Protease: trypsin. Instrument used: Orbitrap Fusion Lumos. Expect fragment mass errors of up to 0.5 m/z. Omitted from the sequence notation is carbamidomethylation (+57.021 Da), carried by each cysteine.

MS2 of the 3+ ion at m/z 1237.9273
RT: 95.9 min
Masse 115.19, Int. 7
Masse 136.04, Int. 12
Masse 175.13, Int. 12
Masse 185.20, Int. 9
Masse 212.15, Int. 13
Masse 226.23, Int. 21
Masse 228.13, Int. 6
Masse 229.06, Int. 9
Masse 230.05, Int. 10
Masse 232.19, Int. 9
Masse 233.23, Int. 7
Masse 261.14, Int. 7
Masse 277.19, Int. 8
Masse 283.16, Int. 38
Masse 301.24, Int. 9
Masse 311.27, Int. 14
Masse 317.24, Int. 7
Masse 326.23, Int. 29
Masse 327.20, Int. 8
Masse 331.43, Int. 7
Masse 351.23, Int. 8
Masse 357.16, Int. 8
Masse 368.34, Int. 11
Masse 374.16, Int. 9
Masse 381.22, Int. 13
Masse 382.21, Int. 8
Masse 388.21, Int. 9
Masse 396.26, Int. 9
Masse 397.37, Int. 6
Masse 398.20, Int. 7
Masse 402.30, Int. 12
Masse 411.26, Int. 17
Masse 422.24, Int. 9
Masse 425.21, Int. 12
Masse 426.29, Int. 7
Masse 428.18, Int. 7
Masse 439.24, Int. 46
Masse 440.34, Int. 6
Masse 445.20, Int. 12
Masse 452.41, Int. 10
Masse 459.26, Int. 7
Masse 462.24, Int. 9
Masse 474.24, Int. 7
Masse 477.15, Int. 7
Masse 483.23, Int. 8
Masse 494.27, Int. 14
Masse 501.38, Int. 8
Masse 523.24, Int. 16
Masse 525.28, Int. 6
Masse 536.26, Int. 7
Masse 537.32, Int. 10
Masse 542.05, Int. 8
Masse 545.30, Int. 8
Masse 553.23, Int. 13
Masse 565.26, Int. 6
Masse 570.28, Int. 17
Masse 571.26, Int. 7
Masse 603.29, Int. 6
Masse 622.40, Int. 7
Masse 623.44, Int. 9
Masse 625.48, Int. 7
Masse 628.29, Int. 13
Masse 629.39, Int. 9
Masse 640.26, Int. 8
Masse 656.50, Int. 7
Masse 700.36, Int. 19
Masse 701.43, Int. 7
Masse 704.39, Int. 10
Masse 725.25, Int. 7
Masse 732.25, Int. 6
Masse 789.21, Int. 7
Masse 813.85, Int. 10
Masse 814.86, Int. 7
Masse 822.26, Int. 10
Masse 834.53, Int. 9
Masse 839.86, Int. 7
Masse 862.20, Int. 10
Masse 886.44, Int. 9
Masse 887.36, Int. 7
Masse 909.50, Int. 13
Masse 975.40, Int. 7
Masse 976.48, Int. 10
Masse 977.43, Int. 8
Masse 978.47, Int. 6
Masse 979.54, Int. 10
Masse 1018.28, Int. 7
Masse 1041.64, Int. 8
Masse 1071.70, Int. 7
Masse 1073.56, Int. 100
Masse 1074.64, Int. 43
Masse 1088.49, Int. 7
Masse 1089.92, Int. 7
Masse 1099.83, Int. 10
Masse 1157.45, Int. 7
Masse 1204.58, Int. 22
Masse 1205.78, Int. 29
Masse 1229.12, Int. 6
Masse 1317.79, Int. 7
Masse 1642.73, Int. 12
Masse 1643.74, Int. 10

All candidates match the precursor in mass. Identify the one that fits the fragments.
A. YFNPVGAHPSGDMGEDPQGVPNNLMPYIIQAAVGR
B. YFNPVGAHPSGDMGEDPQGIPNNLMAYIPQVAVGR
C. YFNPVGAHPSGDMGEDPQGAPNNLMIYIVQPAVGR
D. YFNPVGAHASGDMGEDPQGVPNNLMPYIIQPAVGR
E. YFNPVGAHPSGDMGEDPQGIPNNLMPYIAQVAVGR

Best fit: E
Matches among the b and y ions: 9 for A, 18 for B, 11 for C, 10 for D and 20 for E.

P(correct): 99%
Matched peaks: 136.04 (imm Y), 175.13 (y1), 232.19 (y2), 283.16 (a2), 311.27 (b2 or b5²⁺), 402.30 (y4), 425.21 (b3), 494.27 (a4), 501.38 (y5), 537.32 (y10²⁺), 603.29 (b5-H2O), 629.39 (y6), 700.36 (y7), 701.43 (y7 M+1), 732.25 (b7-NH3), 886.44 (b8), 887.36 (b8 M+1), 976.48 (y9), 977.43 (y9 M+1), 1073.56 (y10), 1074.64 (y10 M+1), 1204.58 (y11), 1317.79 (y12), 1642.73 (y15), 1643.74 (y15 M+1)